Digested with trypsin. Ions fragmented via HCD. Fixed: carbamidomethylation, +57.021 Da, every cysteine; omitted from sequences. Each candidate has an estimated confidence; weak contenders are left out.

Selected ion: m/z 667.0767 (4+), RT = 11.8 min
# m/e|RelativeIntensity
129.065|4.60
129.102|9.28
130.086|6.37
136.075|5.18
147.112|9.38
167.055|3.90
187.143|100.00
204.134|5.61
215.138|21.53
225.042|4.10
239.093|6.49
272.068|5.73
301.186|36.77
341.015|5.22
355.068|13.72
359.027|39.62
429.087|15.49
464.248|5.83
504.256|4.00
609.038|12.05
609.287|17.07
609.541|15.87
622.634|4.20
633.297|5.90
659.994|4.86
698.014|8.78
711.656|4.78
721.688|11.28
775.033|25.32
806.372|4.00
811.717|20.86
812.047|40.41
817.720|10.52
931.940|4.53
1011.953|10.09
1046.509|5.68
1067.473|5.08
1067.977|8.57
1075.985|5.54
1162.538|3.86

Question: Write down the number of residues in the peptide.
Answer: Residues: 22.

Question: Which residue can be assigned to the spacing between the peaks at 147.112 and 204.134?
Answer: The two peaks differ by 57.022; this matches glycine (G), residue mass 57.021.

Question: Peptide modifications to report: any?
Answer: No.

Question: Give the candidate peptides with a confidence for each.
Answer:
#1 TLQCANIQLRSDEECRQVYPGK, secure, 99%

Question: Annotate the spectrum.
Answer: {"187.143": "a2", "301.186": "y3", "775.033": "y19+++", "215.138": "b2", "721.688": "y18+++", "817.720": "y20+++", "147.112": "y1", "129.102": "y1-H2O", "698.014": "y17+++", "130.086": "y1-NH3", "633.297": "y10++", "464.248": "y4", "1046.509": "y17++", "204.134": "y2", "136.075": "Y immonium", "659.994": "y16+++", "504.256": "y8++"}